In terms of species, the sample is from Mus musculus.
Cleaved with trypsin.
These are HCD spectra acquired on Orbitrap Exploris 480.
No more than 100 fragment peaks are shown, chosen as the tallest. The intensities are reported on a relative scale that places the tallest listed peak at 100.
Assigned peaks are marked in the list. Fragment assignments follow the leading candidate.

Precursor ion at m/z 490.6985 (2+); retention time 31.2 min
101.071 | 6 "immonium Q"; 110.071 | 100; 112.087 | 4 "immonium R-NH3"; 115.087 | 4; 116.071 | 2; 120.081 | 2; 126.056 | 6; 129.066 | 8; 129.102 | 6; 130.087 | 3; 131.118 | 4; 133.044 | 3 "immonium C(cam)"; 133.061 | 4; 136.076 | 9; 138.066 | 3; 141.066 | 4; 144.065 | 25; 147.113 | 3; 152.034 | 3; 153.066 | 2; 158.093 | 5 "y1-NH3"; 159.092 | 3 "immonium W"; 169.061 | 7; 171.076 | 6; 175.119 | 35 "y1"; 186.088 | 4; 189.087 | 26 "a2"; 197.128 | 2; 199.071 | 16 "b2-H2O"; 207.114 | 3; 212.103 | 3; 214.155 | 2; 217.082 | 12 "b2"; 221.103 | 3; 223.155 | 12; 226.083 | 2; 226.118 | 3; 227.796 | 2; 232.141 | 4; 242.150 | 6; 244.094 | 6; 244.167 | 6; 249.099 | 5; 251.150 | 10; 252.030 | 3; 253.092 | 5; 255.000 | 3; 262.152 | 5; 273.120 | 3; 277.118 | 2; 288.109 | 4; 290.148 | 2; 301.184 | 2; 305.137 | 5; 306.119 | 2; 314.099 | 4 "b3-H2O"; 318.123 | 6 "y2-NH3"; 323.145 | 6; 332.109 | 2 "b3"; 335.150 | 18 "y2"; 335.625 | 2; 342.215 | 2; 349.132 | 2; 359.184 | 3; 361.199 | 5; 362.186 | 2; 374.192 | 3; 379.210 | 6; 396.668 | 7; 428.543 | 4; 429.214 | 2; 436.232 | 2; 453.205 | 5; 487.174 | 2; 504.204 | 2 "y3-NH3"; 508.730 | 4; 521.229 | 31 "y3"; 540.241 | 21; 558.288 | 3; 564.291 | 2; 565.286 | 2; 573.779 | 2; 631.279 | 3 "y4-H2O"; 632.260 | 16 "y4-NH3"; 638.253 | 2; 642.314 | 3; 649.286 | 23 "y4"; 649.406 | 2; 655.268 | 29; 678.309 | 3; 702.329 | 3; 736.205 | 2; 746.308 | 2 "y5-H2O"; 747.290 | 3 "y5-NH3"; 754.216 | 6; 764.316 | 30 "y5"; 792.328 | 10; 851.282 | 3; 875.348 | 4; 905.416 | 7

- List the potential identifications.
  DTDQWC(cam)R
Assignment confidence: 0.99
Alternative assignments: nothing close

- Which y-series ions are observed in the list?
  y1, y2, y3, y4 and y5.

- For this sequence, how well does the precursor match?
  Using the theoretical m/z of 490.6982, one obtains an error of +0.7 ppm.